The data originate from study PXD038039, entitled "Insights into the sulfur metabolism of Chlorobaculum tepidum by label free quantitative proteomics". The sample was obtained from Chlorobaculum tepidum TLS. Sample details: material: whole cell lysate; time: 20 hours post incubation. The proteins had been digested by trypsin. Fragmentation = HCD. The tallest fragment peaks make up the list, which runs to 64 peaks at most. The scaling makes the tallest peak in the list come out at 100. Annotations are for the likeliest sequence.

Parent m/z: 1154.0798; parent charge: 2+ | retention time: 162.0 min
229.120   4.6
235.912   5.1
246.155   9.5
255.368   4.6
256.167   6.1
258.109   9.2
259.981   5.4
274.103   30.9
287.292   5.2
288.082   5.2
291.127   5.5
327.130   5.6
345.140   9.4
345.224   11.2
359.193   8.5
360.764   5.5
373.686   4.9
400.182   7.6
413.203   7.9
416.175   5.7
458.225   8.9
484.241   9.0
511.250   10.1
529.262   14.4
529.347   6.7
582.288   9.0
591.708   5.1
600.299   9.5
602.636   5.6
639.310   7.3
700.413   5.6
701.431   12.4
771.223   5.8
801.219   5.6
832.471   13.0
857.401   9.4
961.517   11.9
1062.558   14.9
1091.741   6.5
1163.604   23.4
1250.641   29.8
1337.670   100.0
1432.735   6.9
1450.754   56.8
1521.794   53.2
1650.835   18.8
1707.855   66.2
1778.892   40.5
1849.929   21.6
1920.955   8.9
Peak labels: 246.155 = y2 +AR; 345.224 = y3 +V; 529.347 = y5 +AI; 701.431 = y7 +TA; 832.471 = y8 +M; 961.517 = y9 +E; 1062.558 = y10 +T; 1163.604 = y11 +T; 1250.641 = y12 +S; 1337.670 = y13 +S; 1450.754 = y14 +I; 1521.794 = y15 +A; 1650.835 = y16 +E; 1707.855 = y17 +G; 1778.892 = y18 +A; 1849.929 = y19 +A; 1920.955 = y20 +A; 274.103 = b3 +TGD; 458.225 = b5 +IA; 529.262 = b6 +A; 600.299 = b7 +A; 857.401 = b10 +GEA; 1432.735 = y14-H2O; 511.250 = b6-H2O; 582.288 = b7-H2O; 639.310 = b8-H2O; 229.120 = int. DI; 256.167 = int. IAA; 258.109 = int. AGE; 359.193 = int. AISS
Rank 1: TGDIAAAGEAISSTTEMTAAIVAR (confident)
Modified residues: none
Intensity explained: 84%
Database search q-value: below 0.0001
From protein: 3-isopropylmalate dehydrogenase (leuB, P59028)
Stretches of unproven order: T1-D3, T18-A19, A20-I21, A23-R24